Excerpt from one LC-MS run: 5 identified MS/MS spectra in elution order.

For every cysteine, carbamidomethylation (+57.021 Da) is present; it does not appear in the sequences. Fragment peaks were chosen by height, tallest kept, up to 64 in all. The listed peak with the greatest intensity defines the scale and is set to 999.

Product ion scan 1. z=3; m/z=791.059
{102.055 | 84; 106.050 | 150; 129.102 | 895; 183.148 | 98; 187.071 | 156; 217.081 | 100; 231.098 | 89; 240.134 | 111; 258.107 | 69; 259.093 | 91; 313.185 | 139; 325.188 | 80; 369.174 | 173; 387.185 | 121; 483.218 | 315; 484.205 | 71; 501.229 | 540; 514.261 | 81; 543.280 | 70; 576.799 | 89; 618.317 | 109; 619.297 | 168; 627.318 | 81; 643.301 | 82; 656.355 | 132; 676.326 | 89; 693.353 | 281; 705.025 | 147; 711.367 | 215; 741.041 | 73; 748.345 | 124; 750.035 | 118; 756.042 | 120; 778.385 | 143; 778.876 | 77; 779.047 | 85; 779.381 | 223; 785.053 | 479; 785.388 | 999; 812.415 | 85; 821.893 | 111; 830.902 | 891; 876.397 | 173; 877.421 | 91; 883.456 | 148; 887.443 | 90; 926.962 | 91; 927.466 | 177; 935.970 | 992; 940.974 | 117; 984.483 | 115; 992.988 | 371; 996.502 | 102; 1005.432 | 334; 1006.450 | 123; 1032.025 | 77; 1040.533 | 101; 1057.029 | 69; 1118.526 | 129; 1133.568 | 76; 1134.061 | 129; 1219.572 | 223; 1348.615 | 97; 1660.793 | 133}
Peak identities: 106.050 is y1 +S; 619.297 is y6; 748.345 is y7 +E; 876.397 is y8 +Q; 1005.432 is y9 +E; 1118.526 is y10 +I; 1219.572 is y11 +T; 1348.615 is y12 +E; 1660.793 is y15 +PSK; 830.902 is y15 2+; 887.443 is y16 2+ +L; 935.970 is y17 2+ +P; 992.988 is y18 2+ +N; 1057.029 is y19 2+ +K; 705.025 is y19 3+; 259.093 is b2 +Q(+0.98)E; 387.185 is b3 +K; 501.229 is b4 +N; 711.367 is b6 +PL; 576.799 is b10 2+; 627.318 is b11 2+ +T; 812.415 is b14 2+ +IEQ; 940.974 is b16 2+ +EK; 1040.533 is b18 2+ +QA; 1133.568 is b20 2+ +GE; 217.081 is y2-H2O; 821.893 is y15-H2O 2+; 926.962 is y17-H2O 2+; 927.466 is y17-NH3 2+; 984.483 is y18-NH3 2+; 369.174 is b3-H2O; 483.218 is b4-H2O; 484.205 is b4-NH3; 693.353 is b6-H2O; 618.317 is b11-H2O 2+; 996.502 is b17-NH3 2+; 1032.025 is b18-NH3 2+; 102.055 is a1; 231.098 is a2; 785.053 is prec-H2O 3+; 785.388 is prec-NH3 3+; 187.071 is int. GE; 258.107 is int. EQ; 313.185 is int. PSK; 514.261 is int. QEKQ; 656.355 is int. PSKETI; 1134.061 is b20 2+ isotope
ID: Q(+0.98)EKNPLPSKETIEQEKQAGES
Match probability: 0.99

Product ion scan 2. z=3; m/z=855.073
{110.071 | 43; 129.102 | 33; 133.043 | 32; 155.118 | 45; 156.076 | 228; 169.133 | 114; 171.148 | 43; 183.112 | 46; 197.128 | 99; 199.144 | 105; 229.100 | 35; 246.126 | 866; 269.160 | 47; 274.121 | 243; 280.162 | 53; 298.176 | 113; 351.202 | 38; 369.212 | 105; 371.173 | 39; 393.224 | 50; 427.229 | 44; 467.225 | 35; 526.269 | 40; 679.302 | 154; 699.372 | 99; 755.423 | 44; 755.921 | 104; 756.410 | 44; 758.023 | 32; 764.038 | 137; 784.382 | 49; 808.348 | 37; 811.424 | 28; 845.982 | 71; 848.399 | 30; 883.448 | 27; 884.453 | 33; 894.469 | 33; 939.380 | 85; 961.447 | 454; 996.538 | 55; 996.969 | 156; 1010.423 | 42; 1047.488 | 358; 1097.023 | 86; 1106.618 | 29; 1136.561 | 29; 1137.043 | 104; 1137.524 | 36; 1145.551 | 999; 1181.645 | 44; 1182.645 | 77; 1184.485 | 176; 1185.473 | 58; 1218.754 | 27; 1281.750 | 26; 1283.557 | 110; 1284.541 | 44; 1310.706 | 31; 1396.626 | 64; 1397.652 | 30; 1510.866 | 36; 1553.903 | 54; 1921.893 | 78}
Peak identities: 467.225 is y3 +REY; 679.302 is y5 +PD; 808.348 is y6 +E; 939.380 is y7 +M; 1010.423 is y8 +A; 1184.485 is y10 +SS; 1283.557 is y11 +V; 1396.626 is y12 +I; 848.399 is y15 2+ +NGK; 1921.893 is y17 +PE; 961.447 is y17 2+; 996.969 is y18 2+ +A; 1047.488 is y19 2+ +T; 1097.023 is y20 2+ +V; 1145.551 is y21 2+ +P; 764.038 is y21 3+; 274.121 is b2 +CL; 371.173 is b3 +P; 1137.043 is y21-NH3 2+; 133.043 is a1; 246.126 is a2; 169.133 is int. PV-CO; 197.128 is int. PV; 280.162 is int. PVT-H2O; 298.176 is int. PVT; 369.212 is int. PVTA
ID: CLPVTAPENGKIVSSAMEPDREY
Match probability: 0.99

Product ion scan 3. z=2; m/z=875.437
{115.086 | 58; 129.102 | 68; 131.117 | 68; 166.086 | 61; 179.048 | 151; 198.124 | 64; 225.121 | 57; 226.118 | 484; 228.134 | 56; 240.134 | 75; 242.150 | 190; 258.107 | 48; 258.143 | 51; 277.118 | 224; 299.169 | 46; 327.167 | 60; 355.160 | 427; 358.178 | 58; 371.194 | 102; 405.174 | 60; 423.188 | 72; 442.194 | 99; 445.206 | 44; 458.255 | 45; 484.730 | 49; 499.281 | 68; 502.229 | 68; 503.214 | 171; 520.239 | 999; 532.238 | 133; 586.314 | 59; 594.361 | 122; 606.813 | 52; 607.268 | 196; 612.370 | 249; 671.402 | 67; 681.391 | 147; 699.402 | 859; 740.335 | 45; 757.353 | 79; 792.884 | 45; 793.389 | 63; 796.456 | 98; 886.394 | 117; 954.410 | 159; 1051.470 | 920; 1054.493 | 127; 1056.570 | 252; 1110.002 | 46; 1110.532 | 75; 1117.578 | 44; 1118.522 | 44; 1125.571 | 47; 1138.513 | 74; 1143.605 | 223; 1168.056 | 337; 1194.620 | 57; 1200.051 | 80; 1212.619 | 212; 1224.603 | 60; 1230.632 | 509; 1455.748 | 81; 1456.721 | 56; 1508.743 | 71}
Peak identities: 166.086 is y1 +F; 423.188 is y3 +QE; 520.239 is y4 +P; 607.268 is y5 +S; 954.410 is y8 +PYS; 1051.470 is y9 +P; 1138.513 is y10 +S; 1508.743 is y13 +EKL; 242.150 is b2 +LQ; 371.194 is b3 +E; 499.281 is b4 +K; 612.370 is b5 +L; 699.402 is b6 +S; 796.456 is b7 +P; 1056.570 is b9 +PY; 1143.605 is b10 +S; 1230.632 is b11 +S; 1455.748 is b13 +PQ; 792.884 is b14 2+ +E; 277.118 is y2-H2O; 405.174 is y3-H2O; 502.229 is y4-H2O; 503.214 is y4-NH3; 225.121 is b2-NH3; 594.361 is b5-H2O; 681.391 is b6-H2O; 1212.619 is b11-H2O; 606.813 is b11-H2O 2+; 671.402 is a6; 198.124 is int. PQ-CO; 226.118 is int. PQ; 240.134 is int. EK-H2O; 258.107 is int. QE; 258.143 is int. EK; 355.160 is int. PQE; 358.178 is int. PPY; 442.194 is int. SPQE; 445.206 is int. SPPY; 532.238 is int. PPYSS; 793.389 is b14 2+ isotope
ID: LQEKLSPPYSSPQEF
Match probability: 0.99

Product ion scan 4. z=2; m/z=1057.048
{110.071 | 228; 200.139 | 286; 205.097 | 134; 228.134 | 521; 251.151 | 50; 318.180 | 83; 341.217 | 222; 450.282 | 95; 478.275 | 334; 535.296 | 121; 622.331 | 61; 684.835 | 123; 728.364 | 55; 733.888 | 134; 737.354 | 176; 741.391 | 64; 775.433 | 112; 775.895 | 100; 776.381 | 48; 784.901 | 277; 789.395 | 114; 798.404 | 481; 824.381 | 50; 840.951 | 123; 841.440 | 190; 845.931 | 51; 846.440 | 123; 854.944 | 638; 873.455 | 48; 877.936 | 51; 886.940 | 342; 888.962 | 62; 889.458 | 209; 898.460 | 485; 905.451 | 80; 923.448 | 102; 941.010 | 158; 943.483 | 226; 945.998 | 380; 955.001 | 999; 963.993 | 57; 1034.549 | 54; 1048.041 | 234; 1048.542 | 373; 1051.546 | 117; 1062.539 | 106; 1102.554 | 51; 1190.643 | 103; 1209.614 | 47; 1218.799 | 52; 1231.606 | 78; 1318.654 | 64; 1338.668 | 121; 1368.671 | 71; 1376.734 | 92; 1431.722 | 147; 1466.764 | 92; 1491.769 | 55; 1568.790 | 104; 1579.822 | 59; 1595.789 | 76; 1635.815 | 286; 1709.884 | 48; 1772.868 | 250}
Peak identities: 205.097 is y1 +W; 318.180 is y2 +L; 775.433 is y6; 1062.539 is y9 +SAE; 1190.643 is y10 +K; 1376.734 is y12 +SV; 1491.769 is y13 +D; 1635.815 is y15 +GS; 1772.868 is y16 +H; 886.940 is y16 2+; 943.483 is y17 2+ +I; 228.134 is b2 +NI; 341.217 is b3 +I; 478.275 is b4 +H; 535.296 is b5 +G; 622.331 is b6 +S; 737.354 is b7 +D; 824.381 is b8 +S; 923.448 is b9 +V; 1051.546 is b10 +K; 1209.614 is b12 +SA; 1338.668 is b13 +E; 1466.764 is b14 +K; 733.888 is b14 2+; 1595.789 is b15 +E; 798.404 is b15 2+; 854.944 is b16 2+ +I; 898.460 is b17 2+ +S; 955.001 is b18 2+ +L; 877.936 is y16-H2O 2+; 905.451 is b9-H2O; 789.395 is b15-H2O 2+; 845.931 is b16-H2O 2+; 846.440 is b16-NH3 2+; 889.458 is b17-H2O 2+; 945.998 is b18-H2O 2+; 200.139 is a2; 450.282 is a4; 1048.041 is prec-H2O 2+; 1048.542 is prec-NH3 2+; 251.151 is int. IH; 110.071 is imm. H
ID: NIIHGSDSVKSAEKEISLW
Match probability: 0.99

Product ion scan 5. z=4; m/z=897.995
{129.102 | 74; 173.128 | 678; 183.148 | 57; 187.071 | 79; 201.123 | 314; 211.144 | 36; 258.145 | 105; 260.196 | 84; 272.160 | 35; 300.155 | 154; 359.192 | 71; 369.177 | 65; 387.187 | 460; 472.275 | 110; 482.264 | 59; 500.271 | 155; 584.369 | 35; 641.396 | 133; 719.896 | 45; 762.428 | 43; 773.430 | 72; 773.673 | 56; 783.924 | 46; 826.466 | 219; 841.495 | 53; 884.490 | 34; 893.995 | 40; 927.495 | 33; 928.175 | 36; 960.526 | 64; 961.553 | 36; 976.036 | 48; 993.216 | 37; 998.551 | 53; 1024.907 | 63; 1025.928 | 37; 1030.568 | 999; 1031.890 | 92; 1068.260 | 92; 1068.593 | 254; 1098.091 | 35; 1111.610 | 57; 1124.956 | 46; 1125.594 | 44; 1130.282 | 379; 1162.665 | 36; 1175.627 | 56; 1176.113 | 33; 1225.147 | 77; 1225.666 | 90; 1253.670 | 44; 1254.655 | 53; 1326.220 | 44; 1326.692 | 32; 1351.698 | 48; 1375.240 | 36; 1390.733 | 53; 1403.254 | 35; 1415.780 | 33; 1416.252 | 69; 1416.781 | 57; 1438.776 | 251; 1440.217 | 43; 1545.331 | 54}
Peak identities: 260.196 is y2 +KL; 584.369 is y5 +PVQ; 641.396 is y6 +G; 1438.776 is y13; 719.896 is y13 2+; 1326.220 is y24 2+; 884.490 is y24 3+; 1390.733 is y25 2+ +E; 927.495 is y25 3+; 960.526 is y26 3+ +V; 1545.331 is y28 2+ +PI; 1030.568 is y28 3+; 1068.260 is y29 3+ +I; 1130.282 is y31 3+ +GE; 201.123 is b2 +SL; 258.145 is b3 +G; 387.187 is b4 +E; 500.271 is b5 +I; 762.428 is b14 2+; 1253.670 is b23 2+; 369.177 is b4-H2O; 482.264 is b5-H2O; 1416.252 is b26-H2O 2+; 173.128 is a2; 359.192 is a4; 472.275 is a5; 183.148 is int. IP-CO; 187.071 is int. GE; 211.144 is int. IP; 300.155 is int. LGE; 1068.593 is y29 3+ isotope
ID: SLGEIPIVESEIKKEAGELKPEEEITVGPVQKL
Match probability: 0.90

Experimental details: Species sampled: Homo sapiens. Fragmentation technique: HCD.